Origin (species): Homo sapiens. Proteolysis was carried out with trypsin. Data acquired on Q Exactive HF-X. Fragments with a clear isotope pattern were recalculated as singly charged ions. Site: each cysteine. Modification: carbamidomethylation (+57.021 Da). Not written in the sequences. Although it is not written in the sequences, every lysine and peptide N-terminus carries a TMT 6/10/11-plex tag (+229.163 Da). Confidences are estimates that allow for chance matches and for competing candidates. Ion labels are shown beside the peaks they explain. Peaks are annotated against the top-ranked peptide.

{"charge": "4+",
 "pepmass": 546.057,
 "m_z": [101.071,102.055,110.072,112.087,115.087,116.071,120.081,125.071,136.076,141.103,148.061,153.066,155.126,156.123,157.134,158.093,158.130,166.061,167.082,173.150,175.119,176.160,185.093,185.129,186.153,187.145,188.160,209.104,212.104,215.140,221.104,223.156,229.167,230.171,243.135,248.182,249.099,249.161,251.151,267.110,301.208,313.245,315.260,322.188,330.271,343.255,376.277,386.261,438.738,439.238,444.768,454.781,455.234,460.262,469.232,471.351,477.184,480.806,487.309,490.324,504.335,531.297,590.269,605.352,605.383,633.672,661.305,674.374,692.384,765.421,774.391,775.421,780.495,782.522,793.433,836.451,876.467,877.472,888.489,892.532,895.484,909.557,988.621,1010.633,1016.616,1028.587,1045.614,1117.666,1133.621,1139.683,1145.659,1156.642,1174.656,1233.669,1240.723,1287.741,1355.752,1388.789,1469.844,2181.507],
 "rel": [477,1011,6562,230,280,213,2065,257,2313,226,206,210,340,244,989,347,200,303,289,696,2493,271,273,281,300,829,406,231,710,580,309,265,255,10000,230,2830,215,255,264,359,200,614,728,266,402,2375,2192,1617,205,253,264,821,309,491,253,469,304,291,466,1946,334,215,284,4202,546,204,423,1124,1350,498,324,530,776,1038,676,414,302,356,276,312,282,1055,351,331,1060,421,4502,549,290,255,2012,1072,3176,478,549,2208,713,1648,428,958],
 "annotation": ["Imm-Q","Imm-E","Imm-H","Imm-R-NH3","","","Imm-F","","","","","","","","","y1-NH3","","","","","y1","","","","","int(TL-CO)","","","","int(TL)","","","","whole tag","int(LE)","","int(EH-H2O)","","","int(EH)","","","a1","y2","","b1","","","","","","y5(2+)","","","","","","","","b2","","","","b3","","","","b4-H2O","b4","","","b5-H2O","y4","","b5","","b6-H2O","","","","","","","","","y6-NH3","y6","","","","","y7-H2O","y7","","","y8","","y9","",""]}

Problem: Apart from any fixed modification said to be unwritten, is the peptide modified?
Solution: No reportable modification.

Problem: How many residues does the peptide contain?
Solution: It has 14 residues.

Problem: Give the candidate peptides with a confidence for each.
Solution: LFDSTTLEHQKTFR
Match confidence: near certain

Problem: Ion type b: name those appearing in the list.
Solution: b1, b2, b3, b4 and b5.

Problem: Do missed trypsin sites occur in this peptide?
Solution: Count: 1. Location: after K11.

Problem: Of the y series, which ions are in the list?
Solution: y1, y2, y4, y5, y6, y7, y8 and y9.

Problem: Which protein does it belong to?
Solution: Eukaryotic translation initiation factor 3 subunit I (EIF3I, Q13347), residues 214 to 227.